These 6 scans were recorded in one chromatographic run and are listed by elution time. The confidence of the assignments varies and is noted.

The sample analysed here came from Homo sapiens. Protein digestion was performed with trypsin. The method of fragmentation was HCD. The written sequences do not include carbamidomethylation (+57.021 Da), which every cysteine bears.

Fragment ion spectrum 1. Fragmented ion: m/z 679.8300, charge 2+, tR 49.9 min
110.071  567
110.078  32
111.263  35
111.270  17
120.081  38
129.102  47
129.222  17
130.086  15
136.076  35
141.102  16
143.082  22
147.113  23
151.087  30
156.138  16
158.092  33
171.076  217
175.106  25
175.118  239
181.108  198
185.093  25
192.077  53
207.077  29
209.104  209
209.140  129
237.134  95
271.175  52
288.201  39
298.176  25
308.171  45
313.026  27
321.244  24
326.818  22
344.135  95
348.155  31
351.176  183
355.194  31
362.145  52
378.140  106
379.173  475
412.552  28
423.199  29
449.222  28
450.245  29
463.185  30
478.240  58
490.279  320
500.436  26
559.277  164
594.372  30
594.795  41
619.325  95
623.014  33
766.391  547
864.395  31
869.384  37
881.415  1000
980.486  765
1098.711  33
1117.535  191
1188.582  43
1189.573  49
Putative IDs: {"(ac)-QAHVDFEAMLR": "very high, 99%"}
Intensity explained: 86%
Backbone bonds with an ion: 9 of 10
Protein: Splicing factor YJU2 (YJU2, Q9BW85)
Order not shown by the fragments: A8-M9
Assignments:
| m/z | ion |
|---|---|
| 175.118 | y1 |
| 288.201 | y2 |
| 490.279 | y4 |
| 619.325 | y5 |
| 766.391 | y6 |
| 881.415 | y7 |
| 980.486 | y8 |
| 1117.535 | y9 |
| 559.277 | y9++ |
| 1188.582 | y10 |
| 594.795 | y10++ |
| 171.076 | b1 |
| 379.173 | b3 |
| 478.240 | b4 |
| 869.384 | b7 |
| 158.092 | y1-NH3 |
| 271.175 | y2-NH3 |
| 864.395 | y7-NH3 |
| 362.145 | b3-NH3 |
| 143.082 | a1 |
| 351.176 | a3 |
| 450.245 | a4 |
| 181.108 | int. AH-CO |
| 209.104 | int. AH |
| 209.140 | int. HV-CO |
| 237.134 | int. HV |
| 308.171 | int. AHV |
| 348.155 | int. FEA |
| 423.199 | int. AHVD |
| 463.185 | int. DFEA |
| 110.071 | immonium H |
| 120.081 | immonium F |

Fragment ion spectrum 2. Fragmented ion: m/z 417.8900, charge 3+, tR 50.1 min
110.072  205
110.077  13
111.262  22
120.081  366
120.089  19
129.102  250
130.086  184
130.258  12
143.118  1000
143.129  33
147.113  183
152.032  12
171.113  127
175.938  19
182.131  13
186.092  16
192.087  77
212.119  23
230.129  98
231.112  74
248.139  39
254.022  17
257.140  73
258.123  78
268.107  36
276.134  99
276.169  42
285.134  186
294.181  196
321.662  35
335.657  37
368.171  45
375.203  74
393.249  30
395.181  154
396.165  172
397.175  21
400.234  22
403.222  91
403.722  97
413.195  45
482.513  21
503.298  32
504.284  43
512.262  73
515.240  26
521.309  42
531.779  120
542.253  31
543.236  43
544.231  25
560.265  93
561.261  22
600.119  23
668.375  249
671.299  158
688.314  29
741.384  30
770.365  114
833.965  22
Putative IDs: {"GLQ(deam)FHFQVFK": "moderate, 80%", "GLQFHFQVFK isolated at M+1": "very low, 15%"}
Protein: Histone-lysine N-methyltransferase SETMAR (SETMAR, Q53H47)
Assignments under the best match:
| m/z | ion |
|---|---|
| 147.113 | y1 |
| 294.181 | y2 |
| 393.249 | y3 |
| 521.309 | y4 |
| 668.375 | y5 |
| 403.222 | y6++ |
| 171.113 | b2 |
| 129.102 | y1-H2O |
| 130.086 | y1-NH3 |
| 276.169 | y2-H2O |
| 503.298 | y4-H2O |
| 504.284 | y4-NH3 |
| 143.118 | a2 |
| 248.139 | int. FQ-CO |
| 257.140 | int. FH-CO |
| 276.134 | int. FQ |
| 285.134 | int. FH |
| 375.203 | int. FQV |
| 413.195 | int. HFQ |
| 512.262 | int. HFQV |
| 560.265 | int. FHFQ |
| 110.072 | immonium H |
| 120.081 | immonium F |

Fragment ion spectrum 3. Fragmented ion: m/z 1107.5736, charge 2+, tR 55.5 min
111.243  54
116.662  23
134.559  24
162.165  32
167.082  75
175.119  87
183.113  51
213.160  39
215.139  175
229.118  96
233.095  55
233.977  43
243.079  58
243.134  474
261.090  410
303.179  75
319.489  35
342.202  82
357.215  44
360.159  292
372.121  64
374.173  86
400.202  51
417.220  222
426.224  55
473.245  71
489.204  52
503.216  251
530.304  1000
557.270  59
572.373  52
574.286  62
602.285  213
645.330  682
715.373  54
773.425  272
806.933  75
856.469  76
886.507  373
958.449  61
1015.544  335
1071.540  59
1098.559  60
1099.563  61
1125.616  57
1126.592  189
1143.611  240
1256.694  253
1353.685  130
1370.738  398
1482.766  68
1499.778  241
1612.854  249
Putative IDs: {"LEMEVLENLQELKDLNQR": "very high, 99%"}
Intensity explained: 88%
Backbone bonds with an ion: 16 of 17
Protein: Splicing factor YJU2 (YJU2, Q9BW85)
Order not shown by the fragments: L1-E2
Assignments:
| m/z | ion |
|---|---|
| 175.119 | y1 |
| 303.179 | y2 |
| 417.220 | y3 |
| 530.304 | y4 |
| 645.330 | y5 |
| 773.425 | y6 |
| 886.507 | y7 |
| 1015.544 | y8 |
| 1143.611 | y9 |
| 1256.694 | y10 |
| 1370.738 | y11 |
| 1499.778 | y12 |
| 1612.854 | y13 |
| 806.933 | y13++ |
| 856.469 | y14++ |
| 243.134 | b2 |
| 374.173 | b3 |
| 503.216 | b4 |
| 602.285 | b5 |
| 715.373 | b6 |
| 958.449 | b8 |
| 1071.540 | b9 |
| 1126.592 | y9-NH3 |
| 215.139 | a2 |
| 574.286 | a5 |
| 1098.559 | parent-H2O++ |
| 213.160 | int. VL |
| 229.118 | int. EV |
| 233.095 | int. EM-CO |
| 243.079 | int. EM-H2O |
| 261.090 | int. EM |
| 342.202 | int. EVL |
| 357.215 | int. LKD |
| 360.159 | int. MEV |
| 473.245 | int. MEVL |

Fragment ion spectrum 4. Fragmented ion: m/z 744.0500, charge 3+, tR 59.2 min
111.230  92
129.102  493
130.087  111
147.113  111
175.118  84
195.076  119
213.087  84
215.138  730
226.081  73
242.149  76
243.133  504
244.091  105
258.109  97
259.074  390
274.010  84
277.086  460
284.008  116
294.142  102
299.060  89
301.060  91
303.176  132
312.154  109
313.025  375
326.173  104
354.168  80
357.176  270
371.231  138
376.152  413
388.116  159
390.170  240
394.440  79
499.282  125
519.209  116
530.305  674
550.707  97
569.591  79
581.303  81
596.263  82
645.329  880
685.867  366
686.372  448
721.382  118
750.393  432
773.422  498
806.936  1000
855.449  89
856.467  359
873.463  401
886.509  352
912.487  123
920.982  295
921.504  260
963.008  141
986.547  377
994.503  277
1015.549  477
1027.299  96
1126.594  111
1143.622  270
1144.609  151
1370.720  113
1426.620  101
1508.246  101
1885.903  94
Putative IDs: {"LEM(ox)EVLENLQELKDLNQR": "very high, 99%"}
Intensity explained: 69%
Backbone bonds with an ion: 14 of 17
Protein: Splicing factor YJU2 (YJU2, Q9BW85)
Order not shown by the fragments: L1-E2, N8-L9, L15-N16
Assignments:
| m/z | ion |
|---|---|
| 175.118 | y1 |
| 303.176 | y2 |
| 530.305 | y4 |
| 645.329 | y5 |
| 773.422 | y6 |
| 886.509 | y7 |
| 1015.549 | y8 |
| 1143.622 | y9 |
| 1370.720 | y11 |
| 685.867 | y11++ |
| 750.393 | y12++ |
| 806.936 | y13++ |
| 856.467 | y14++ |
| 920.982 | y15++ |
| 994.503 | y16++ |
| 243.133 | b2 |
| 390.170 | b3 |
| 519.209 | b4 |
| 1126.594 | y9-NH3 |
| 912.487 | y15-NH3++ |
| 215.138 | a2 |
| 226.081 | int. EN-H2O |
| 242.149 | int. LQ |
| 244.091 | int. EN |
| 258.109 | int. QE |
| 259.074 | int. EM(ox)-H2O |
| 277.086 | int. EM(ox) |
| 357.176 | int. LEN |
| 376.152 | int. M(ox)EV |
| 499.282 | int. QELK |
| 686.372 | y11++ M+1 |

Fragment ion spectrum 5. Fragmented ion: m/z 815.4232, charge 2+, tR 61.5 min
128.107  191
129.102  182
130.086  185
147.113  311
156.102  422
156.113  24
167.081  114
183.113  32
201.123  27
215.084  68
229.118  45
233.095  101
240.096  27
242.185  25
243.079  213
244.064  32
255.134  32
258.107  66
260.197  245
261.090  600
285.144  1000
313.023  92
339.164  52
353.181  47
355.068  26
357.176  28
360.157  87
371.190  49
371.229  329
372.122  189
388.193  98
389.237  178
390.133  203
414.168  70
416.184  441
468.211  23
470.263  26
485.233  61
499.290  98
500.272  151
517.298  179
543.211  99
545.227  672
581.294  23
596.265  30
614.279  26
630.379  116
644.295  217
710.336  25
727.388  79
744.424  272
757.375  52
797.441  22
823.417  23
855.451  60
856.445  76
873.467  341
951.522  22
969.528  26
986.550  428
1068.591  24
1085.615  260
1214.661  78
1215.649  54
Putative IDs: {"(ac)-LEMEVLENLQELK": "very high, 99%"}
Intensity explained: 90%
Backbone bonds with an ion: 12 of 12
Protein: Splicing factor YJU2 (YJU2, Q9BW85)
Order not shown by the fragments: none
Assignments:
| m/z | ion |
|---|---|
| 147.113 | y1 |
| 260.197 | y2 |
| 389.237 | y3 |
| 517.298 | y4 |
| 630.379 | y5 |
| 744.424 | y6 |
| 873.467 | y7 |
| 986.550 | y8 |
| 1085.615 | y9 |
| 1214.661 | y10 |
| 156.102 | b1 |
| 285.144 | b2 |
| 416.184 | b3 |
| 545.227 | b4 |
| 644.295 | b5 |
| 757.375 | b6 |
| 129.102 | y1-H2O |
| 130.086 | y1-NH3 |
| 242.185 | y2-H2O |
| 371.229 | y3-H2O |
| 499.290 | y4-H2O |
| 500.272 | y4-NH3 |
| 855.451 | y7-H2O |
| 856.445 | y7-NH3 |
| 969.528 | y8-NH3 |
| 1068.591 | y9-NH3 |
| 128.107 | a1 |
| 388.193 | a3 |
| 201.123 | int. EV-CO |
| 229.118 | int. EV |
| 233.095 | int. EM-CO |
| 240.096 | int. QE-H2O |
| 243.079 | int. EM-H2O |
| 258.107 | int. QE |
| 261.090 | int. EM |
| 339.164 | int. LEN-H2O |
| 353.181 | int. LQE-H2O |
| 357.176 | int. LEN |
| 360.157 | int. MEV |
| 371.190 | int. LQE |
| 372.122 | int. EME-H2O |
| 390.133 | int. EME |
| 470.263 | int. LENL |
| 485.233 | int. ENLQ |

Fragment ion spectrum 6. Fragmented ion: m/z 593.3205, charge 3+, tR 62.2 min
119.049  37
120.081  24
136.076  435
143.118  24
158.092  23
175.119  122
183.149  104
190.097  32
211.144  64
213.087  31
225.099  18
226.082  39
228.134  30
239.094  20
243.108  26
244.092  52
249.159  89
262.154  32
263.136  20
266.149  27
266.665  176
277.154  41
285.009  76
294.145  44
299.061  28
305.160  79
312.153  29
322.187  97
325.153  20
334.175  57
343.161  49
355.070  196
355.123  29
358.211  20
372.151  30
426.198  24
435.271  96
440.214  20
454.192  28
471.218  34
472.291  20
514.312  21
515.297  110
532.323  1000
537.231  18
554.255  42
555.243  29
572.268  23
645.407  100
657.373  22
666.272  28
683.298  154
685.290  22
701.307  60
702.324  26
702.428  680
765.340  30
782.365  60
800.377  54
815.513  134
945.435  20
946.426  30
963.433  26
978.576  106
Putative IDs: {"ETVQNEVYLGLPIFR": "very high, 99%"}
Intensity explained: 85%
Backbone bonds with an ion: 10 of 14
Protein: Splicing factor YJU2 (YJU2, Q9BW85)
Order not shown by the fragments: E1-N5
Assignments:
| m/z | ion |
|---|---|
| 175.119 | y1 |
| 322.187 | y2 |
| 435.271 | y3 |
| 532.323 | y4 |
| 266.665 | y4++ |
| 645.407 | y5 |
| 702.428 | y6 |
| 815.513 | y7 |
| 978.576 | y8 |
| 572.268 | b5 |
| 701.307 | b6 |
| 800.377 | b7 |
| 963.433 | b8 |
| 158.092 | y1-NH3 |
| 305.160 | y2-NH3 |
| 514.312 | y4-H2O |
| 515.297 | y4-NH3 |
| 213.087 | b2-H2O |
| 312.153 | b3-H2O |
| 440.214 | b4-H2O |
| 554.255 | b5-H2O |
| 555.243 | b5-NH3 |
| 683.298 | b6-H2O |
| 782.365 | b7-H2O |
| 945.435 | b8-H2O |
| 183.149 | int. LP-CO |
| 211.144 | int. LP |
| 226.082 | int. NE-H2O |
| 228.134 | int. VQ |
| 243.108 | int. QN |
| 244.092 | int. NE |
| 249.159 | int. YL-CO |
| 263.136 | int. VY |
| 277.154 | int. YL |
| 325.153 | int. NEV-H2O |
| 334.175 | int. YLG |
| 343.161 | int. NEV |
| 358.211 | int. PIF |
| 372.151 | int. QNE |
| 471.218 | int. VQNE |
| 120.081 | immonium F |
| 136.076 | immonium Y |